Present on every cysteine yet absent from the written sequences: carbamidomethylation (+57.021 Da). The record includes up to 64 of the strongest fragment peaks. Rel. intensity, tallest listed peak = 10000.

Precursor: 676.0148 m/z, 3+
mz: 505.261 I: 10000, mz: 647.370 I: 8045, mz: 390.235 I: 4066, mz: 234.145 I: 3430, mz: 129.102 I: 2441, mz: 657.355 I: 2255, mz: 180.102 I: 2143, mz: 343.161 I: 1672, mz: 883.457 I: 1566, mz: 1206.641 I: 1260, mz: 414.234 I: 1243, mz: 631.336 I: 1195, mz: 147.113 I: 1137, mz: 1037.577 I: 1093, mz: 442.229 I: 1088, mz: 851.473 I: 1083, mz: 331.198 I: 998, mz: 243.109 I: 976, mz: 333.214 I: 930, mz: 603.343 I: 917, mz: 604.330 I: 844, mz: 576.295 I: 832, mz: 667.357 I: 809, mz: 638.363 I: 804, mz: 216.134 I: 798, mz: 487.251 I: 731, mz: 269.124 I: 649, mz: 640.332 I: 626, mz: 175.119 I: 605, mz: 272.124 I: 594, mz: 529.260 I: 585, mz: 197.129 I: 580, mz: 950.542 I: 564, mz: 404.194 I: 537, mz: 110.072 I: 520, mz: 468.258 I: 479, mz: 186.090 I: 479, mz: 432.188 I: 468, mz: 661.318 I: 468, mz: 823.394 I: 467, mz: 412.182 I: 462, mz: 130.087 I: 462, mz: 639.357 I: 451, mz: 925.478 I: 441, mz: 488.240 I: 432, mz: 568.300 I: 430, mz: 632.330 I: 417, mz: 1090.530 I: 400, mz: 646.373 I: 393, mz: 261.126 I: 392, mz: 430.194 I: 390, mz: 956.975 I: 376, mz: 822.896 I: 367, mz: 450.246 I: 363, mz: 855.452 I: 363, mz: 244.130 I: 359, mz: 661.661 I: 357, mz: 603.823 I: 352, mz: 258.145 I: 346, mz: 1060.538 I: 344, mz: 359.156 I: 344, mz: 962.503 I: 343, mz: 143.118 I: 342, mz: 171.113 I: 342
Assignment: IM[Oxidation]GPNYKPGKKEDLYEK (confidence 90%)
Mods: oxidation on M2
Molecular formula: C91H144N22O28S
Mass error: -0.8 ppm
Explained intensity: 13%
Backbone bonds with an ion: 4 of 16
Observed mass: 2025.023 Da
Peak annotations:
- 129.102: y1-H2O
- 130.087: y1-NH3
- 147.113: y1
- 197.129: b2-CH4SO
- 258.145: y2-H2O
- 261.126: b2
- 603.823: y10(2+)
- 883.457: y15(2+)
- 956.975: y16(2+)
- 1206.641: y10

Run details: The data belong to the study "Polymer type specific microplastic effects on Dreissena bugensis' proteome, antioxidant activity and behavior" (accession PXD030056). The sample material stems from Dreissena rostriformis bugensis. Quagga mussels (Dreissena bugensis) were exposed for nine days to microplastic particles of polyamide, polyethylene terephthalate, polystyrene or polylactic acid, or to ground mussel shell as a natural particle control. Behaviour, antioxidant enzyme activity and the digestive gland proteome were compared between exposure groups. Sample conditions: material: digestive gland. Cleaved with trypsin. Acquisition instrument: Q Exactive HF-X.